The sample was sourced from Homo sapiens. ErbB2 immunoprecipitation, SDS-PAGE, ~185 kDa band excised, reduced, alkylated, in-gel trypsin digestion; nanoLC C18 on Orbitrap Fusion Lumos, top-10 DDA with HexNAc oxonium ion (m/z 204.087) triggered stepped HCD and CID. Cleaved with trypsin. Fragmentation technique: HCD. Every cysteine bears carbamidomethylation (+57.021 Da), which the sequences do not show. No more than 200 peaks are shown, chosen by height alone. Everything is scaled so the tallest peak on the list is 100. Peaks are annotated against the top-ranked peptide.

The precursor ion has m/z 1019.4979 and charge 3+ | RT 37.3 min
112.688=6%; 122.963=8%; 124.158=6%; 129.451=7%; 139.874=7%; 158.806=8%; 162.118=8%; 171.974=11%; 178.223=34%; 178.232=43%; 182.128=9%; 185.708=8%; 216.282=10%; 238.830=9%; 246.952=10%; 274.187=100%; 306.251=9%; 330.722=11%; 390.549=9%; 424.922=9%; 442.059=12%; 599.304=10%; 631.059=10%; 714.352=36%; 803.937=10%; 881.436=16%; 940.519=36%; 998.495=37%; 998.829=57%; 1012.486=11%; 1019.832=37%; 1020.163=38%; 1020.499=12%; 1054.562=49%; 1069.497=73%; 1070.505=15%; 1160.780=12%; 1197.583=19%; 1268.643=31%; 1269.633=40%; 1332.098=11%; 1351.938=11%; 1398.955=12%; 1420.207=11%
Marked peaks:
274.187: y2 +VR
881.436: y7
1069.497: y9 +GM
1197.583: y10 +K
599.304: y10 2+
714.352: b7
940.519: b9 +LL
1054.562: b10 +N
1070.505: y9 13C
Interpretation: GRLGSQDLLNWCM(ox)QIAKGMSYLEDVR (prob. 0.90)
Modifications: oxidation on M13
Mass error: +1.3 ppm
Matched intensity: 38%
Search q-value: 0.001
From protein: Receptor tyrosine-protein kinase erbB-2 (ERBB2, P04626)
Protein positions: 815-840
Species: Homo sapiens
Order not shown by the fragments: G1-D7, W11-A16, G18-M19, S20-D24, V25-R26